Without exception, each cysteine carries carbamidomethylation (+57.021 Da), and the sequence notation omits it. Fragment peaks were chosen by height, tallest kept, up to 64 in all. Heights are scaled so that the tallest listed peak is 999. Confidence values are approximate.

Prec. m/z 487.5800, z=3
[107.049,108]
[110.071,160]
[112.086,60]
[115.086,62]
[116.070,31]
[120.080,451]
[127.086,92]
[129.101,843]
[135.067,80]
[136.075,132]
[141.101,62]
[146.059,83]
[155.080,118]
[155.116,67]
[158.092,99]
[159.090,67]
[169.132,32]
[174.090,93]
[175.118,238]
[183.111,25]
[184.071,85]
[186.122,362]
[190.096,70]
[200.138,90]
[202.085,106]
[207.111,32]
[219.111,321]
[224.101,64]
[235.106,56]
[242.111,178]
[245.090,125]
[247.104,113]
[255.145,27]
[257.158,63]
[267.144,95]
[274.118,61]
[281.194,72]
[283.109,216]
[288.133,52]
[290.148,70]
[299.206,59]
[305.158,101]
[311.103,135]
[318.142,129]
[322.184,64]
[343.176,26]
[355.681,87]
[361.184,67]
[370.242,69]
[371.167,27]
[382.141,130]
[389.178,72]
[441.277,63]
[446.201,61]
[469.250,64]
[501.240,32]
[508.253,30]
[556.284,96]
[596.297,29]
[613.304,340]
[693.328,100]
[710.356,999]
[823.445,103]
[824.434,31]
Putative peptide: M[Oxidation]YAAGKIPGSFFR
Est. probability: 0.99
Mods: oxidation on M1; Chemical formula: C68H101N17O17S; Calculated mass: 1459.7282 Da; Explained intensity: 60%; From protein: Polyribonucleotide nucleotidyltransferase (pnp, Q8CJQ6); Species: Streptomyces coelicolor; Observed mass: 1459.718 Da
Fragment ions: y(1) = 175.118, y(2) = 322.184, y(3) = 469.250, y(4) = 556.284, y(5) = 613.304, y(6) = 710.356, y(6)++ = 355.681, y(7) = 823.445, b(2) = 311.103, b(3) = 382.141, y(1)-NH3 = 158.092, y(2)-NH3 = 305.158, y(6)-NH3 = 693.328, b(2)-CH4SO = 247.104, b(3)-CH4SO = 318.142, b(4)-CH4SO = 389.178, b(5)-CH4SO = 446.201, a(2) = 283.109, PG-CO internal = 127.086, PG internal = 155.080, GK internal = 186.122, YA-CO internal = 207.111, PGS-H2O internal = 224.101, YA internal = 235.106, PGS internal = 242.111, AGK internal = 257.158, GKI internal = 299.206, AGKI internal = 370.242, R-NH3 immonium = 112.086, F immonium = 120.080, Y immonium = 136.075

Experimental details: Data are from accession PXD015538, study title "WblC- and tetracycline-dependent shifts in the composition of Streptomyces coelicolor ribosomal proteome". Taxon: Streptomyces coelicolor A3(2). The sample: strain: A3(2); material: 70S ribosome fraction; genotype: wild type; treatment: untreated. The peptides result from digestion with trypsin. MS/MS on Q Exactive, fragmentation by HCD.